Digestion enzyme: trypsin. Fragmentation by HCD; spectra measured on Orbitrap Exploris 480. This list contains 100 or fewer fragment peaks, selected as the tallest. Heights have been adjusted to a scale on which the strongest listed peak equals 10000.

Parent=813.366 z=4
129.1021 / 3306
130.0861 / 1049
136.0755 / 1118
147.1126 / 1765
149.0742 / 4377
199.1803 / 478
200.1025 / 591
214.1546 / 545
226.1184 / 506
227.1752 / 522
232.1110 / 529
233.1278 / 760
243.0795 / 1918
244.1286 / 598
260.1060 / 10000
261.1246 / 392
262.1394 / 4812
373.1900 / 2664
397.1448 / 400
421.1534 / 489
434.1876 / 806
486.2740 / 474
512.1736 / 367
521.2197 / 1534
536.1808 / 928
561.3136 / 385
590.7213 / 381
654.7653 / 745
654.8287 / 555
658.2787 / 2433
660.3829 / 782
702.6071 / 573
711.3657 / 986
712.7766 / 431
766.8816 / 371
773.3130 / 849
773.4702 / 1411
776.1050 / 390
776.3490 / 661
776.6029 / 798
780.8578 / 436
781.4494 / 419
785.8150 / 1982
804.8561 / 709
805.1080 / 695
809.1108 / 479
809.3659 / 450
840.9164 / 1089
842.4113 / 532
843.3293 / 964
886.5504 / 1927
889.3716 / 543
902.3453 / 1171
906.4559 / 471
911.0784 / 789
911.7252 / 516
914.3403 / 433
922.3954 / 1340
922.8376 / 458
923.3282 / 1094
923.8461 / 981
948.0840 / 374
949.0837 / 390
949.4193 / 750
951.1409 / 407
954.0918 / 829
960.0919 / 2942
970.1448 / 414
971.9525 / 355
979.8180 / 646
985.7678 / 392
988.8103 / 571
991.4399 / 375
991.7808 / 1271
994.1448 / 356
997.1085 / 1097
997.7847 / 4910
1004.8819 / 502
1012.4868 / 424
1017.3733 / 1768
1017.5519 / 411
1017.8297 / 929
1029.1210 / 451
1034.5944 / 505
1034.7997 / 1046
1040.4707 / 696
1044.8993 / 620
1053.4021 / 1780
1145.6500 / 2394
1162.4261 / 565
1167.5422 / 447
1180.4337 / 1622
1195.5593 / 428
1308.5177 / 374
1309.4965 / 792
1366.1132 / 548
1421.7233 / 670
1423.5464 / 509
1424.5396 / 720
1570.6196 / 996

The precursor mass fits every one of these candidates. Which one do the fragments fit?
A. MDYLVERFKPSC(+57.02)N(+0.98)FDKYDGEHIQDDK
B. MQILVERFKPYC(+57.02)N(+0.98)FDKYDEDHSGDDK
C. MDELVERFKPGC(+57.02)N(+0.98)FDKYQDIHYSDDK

Option B. Matched fragment ions of the b and y series: 4 for A, 30 for B and 4 for C.

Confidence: confident, 99%
Fragment assignments: [(260.1060, "b2"), (997.7847, "y24+++"), (262.1394, "y2"), (129.1021, "y1-H2O"), (960.0919, "y23+++"), (373.1900, "b3"), (658.2787, "y6"), (1145.6500, "b9"), (785.8150, "y13++"), (243.0795, "b2-NH3"), (1053.4021, "y17++"), (1017.3733, "y9"), (147.1126, "y1"), (1180.4337, "y10"), (521.2197, "y5"), (922.3954, "y22+++"), (902.3453, "y8"), (136.0755, "imm Y"), (997.1085, "b24+++"), (840.9164, "b13++"), (130.0861, "y1-NH3"), (1570.6196, "y13"), (843.3293, "y14++"), (536.1808, "internal-PYC(+57.02)N(+0.98)"), (434.1876, "y4"), (233.1278, "internal-PY-CO"), (654.7653, "y11++"), (1424.5396, "y12 iso1"), (1040.4707, "y25+++"), (1044.8993, "y17-NH3++"), (244.1286, "y2-H2O"), (702.6071, "y17+++"), (1162.4261, "y10-H2O"), (889.3716, "y21+++"), (232.1110, "a2"), (227.1752, "internal-IL"), (1423.5464, "y12"), (1004.8819, "y16++"), (421.1534, "internal-PYC(+57.02)"), (809.1108, "p-NH3++++"), (199.1803, "internal-IL-CO"), (486.2740, "b4"), (809.3659, "p-NH3++++ iso1"), (914.3403, "y15-H2O++"), (1017.5519, "b8"), (397.1448, "internal-DHSG"), (261.1246, "internal-PY"), (561.3136, "internal-ERFK"), (590.7213, "y10++"), (971.9525, "b15++")]